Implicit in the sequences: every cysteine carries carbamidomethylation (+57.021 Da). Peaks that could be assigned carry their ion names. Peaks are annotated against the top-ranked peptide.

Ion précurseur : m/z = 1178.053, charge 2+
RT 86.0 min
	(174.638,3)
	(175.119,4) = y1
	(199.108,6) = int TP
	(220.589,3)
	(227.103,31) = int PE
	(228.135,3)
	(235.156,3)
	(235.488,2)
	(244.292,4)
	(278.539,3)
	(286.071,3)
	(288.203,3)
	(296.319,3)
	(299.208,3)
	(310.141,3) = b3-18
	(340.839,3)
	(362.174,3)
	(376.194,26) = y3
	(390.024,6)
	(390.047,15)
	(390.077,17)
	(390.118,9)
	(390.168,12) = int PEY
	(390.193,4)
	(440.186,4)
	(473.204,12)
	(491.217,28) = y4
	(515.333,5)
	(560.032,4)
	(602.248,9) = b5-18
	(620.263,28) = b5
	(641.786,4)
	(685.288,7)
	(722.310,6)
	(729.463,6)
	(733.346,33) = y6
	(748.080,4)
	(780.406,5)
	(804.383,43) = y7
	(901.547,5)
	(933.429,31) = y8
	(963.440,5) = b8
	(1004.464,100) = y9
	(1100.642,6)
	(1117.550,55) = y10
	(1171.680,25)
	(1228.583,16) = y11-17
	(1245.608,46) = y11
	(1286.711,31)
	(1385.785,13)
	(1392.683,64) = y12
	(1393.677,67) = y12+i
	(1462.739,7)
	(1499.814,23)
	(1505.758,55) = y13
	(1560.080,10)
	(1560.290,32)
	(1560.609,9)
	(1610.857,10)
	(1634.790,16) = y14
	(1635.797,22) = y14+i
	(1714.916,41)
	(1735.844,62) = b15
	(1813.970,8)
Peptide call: ETPEYTELFQIAEALEDSNR
Match confidence: 99%
Modifications: none
Elemental formula: C102H155N25O39
Calculated mass: 2354.0914 Da
Share of listed intensity explained: 68%
Bond coverage: 14 of 19
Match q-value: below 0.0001
Observed mass: 2354.091 Da

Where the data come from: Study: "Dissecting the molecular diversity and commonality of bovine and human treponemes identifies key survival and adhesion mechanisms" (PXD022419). Recorded for this sample: organism: Treponema phagedenis; material: cell pellet. The peptides result from digestion with trypsin. Recorded on Q Exactive.